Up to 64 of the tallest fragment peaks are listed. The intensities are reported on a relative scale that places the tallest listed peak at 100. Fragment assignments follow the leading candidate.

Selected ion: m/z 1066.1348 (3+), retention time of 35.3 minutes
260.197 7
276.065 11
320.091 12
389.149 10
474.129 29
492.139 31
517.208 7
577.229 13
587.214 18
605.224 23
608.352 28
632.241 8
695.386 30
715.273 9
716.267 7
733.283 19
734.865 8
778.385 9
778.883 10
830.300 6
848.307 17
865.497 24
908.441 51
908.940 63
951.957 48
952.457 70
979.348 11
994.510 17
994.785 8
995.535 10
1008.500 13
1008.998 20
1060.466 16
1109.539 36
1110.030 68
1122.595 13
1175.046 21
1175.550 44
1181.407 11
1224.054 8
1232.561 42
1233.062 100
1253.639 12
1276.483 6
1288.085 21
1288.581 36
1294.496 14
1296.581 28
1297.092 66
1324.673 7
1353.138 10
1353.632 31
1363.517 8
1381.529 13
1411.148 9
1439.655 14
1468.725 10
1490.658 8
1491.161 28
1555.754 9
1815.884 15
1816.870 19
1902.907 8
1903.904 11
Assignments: 260.197 (y2); 608.352 (y5); 695.386 (y6); 865.497 (y8); 1122.595 (y10); 1253.639 (y11); 1324.673 (y12); 1468.725 (y14); 734.865 (y14(2+)); 1555.754 (y15); 778.385 (y15(2+)); 1815.884 (y17); 908.441 (y17(2+)); 1902.907 (y18); 951.957 (y18(2+)); 1008.500 (y19(2+)); 1109.539 (y21(2+)); 1175.046 (y22(2+)); 1232.561 (y23(2+)); 1296.581 (y24(2+)); 1353.138 (y25(2+)); 1490.658 (y28(2+)); 320.091 (b3); 492.139 (b5); 605.224 (b6); 733.283 (b7); 848.307 (b8); 979.348 (b9); 1181.407 (b11); 1294.496 (b12); 1381.529 (b13); 1224.054 (y23-NH3(2+)); 1288.085 (y24-NH3(2+)); 474.129 (b5-H2O); 587.214 (b6-H2O); 715.273 (b7-H2O); 830.300 (b8-H2O); 1276.483 (b12-H2O); 1363.517 (b13-H2O); 577.229 (a6); 1060.466 (precursor-NH3(3+)); 276.065 (internal CGD); 389.149 (internal MQE); 778.883 (y15(2+)+i); 908.940 (y17(2+)+i); 952.457 (y18(2+)+i); 1008.998 (y19(2+)+i); 1175.550 (y22(2+)+i); 1233.062 (y23(2+)+i); 1288.581 (y24-NH3(2+)+i); 1297.092 (y24(2+)+i); 1353.632 (y25(2+)+i); 1903.904 (y18+i)
Candidate: SECGDLQDMSDISPYSGSAMQEGLSPNHLK
ID confidence: confident
Modifications: none
Theoretical neutral mass: 3195.3795 Da
Share of listed intensity explained: 86%
Precursor neutral mass: 3195.383 Da
Residues whose order the peaks leave open: S1-E2, G4-D5, S10-D11, P14-Y15, G17-S18, Q21-E22, G23-L24, P26-H28, L29-K30

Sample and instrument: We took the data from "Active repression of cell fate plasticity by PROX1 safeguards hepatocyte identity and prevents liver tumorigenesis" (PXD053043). Sample from Mus musculus. Conditions of this sample: strain: C57BL/6N; extract: nuclear lysate immunoprecipitation. Proteins were digested with trypsin. Setup: Orbitrap Exploris 480, HCD.